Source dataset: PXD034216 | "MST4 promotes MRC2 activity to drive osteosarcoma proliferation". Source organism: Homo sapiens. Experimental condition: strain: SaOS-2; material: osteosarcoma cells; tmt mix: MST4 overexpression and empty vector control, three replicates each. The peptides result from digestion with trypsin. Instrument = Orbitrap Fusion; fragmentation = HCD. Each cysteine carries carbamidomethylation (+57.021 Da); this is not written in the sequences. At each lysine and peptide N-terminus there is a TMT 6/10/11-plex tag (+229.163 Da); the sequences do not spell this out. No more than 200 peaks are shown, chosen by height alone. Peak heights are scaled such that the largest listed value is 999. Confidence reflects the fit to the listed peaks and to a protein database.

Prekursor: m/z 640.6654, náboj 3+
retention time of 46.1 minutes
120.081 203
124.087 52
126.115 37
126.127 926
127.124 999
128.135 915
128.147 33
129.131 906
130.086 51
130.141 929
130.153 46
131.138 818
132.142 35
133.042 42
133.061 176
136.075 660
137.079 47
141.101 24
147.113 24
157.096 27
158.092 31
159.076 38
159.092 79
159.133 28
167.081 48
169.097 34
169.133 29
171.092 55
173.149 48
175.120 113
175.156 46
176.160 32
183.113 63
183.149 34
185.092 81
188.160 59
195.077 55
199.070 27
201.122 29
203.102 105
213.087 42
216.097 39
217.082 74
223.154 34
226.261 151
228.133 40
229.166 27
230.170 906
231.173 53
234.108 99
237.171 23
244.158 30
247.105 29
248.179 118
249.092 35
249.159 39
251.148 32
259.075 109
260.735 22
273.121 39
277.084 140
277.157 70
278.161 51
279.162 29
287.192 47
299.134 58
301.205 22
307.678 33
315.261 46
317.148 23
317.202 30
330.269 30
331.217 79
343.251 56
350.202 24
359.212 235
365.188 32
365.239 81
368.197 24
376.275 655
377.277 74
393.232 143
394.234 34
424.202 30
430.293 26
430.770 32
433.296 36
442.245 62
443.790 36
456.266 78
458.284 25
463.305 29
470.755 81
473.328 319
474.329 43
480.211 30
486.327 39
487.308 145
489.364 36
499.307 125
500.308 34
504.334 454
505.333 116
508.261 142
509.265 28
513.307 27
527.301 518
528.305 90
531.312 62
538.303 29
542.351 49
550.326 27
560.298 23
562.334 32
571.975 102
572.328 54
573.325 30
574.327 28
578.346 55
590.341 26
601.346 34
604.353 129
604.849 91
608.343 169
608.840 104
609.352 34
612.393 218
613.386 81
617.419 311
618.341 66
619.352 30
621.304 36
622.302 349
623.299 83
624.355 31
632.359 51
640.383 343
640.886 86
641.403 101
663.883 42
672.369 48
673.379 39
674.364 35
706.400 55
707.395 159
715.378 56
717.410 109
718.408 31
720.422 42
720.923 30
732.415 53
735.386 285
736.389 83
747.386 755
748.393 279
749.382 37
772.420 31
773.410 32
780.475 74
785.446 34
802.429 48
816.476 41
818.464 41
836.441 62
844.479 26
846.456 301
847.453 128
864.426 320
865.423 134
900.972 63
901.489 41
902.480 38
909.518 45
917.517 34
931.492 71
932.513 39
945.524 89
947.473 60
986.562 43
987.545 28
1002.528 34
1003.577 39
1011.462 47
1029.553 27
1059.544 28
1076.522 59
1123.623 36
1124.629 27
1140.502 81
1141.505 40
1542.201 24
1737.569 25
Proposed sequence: YDNLEM(ox)EYLQK [almost certain]
Cleavages seen: 10 of 10 | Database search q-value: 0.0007 | Source protein: Nuclear pore complex protein Nup133 (NUP133, Q8WUM0) | Species: Homo sapiens
Matched peaks: 127.124 tag reporter, 130.141 tag reporter, 126.127 tag reporter, 128.135 tag reporter, 129.131 tag reporter, 230.170 tag ion, 131.138 tag reporter, 136.075 Y immonium, 376.275 y1, 504.334 y2, 622.302 b3, 864.426 b5, 617.419 y3, 735.386 b4, 707.395 a4, 487.308 y2-NH3, 393.232 b1, 508.261 b2, 865.423 b5 13C, 505.333 y2 13C, 736.389 b4 13C, 365.239 a1, 1140.502 b7, 780.475 y4, 377.277 y1 13C, 231.173 tag ion 13C, 137.079 Y immonium 13C, 1011.462 b6, 909.518 y5, 1141.505 b7 13C, 126.115 tag reporter, 132.142 tag reporter 13C, 394.234 b1 13C, 244.158 y2-NH3++, 509.265 b2 13C